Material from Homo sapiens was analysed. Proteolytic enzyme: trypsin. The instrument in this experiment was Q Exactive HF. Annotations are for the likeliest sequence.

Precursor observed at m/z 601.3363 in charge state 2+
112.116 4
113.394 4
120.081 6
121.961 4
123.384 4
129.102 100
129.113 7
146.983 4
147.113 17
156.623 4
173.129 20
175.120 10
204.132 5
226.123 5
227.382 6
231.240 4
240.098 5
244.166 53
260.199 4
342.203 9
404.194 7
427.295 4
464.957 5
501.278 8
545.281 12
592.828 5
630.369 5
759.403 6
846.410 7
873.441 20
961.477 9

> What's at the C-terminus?
Lysine [K].

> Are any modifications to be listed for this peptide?
Yes, this peptide has carbamidomethylation on C8.

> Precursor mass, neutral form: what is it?
1200.658 Da, i.e. (m/z − 1.00728) × 2.

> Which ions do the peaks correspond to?
- 129.102: y1-H2O
- 147.113: y1
- 173.129: a2
- 244.166: y2
- 404.194: y3
- 501.278: y8++
- 592.828: p-NH3++
- 630.369: y5
- 759.403: y6
- 873.441: y7

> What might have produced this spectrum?
SLKNEILC[Carbamidomethyl]PK (firm)

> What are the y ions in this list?
y1, y2, y3, y5, y6, y7 and y8.

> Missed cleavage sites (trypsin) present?
Uncut after K3; total 1.

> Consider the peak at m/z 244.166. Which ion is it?
The peak at m/z 244.166 is the ion y2, which here means the last 2 residues (PK), charge 1+.

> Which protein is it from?
SLIT and NTRK-like protein 4 (SLITRK4, Q8IW52), residues 573 to 582.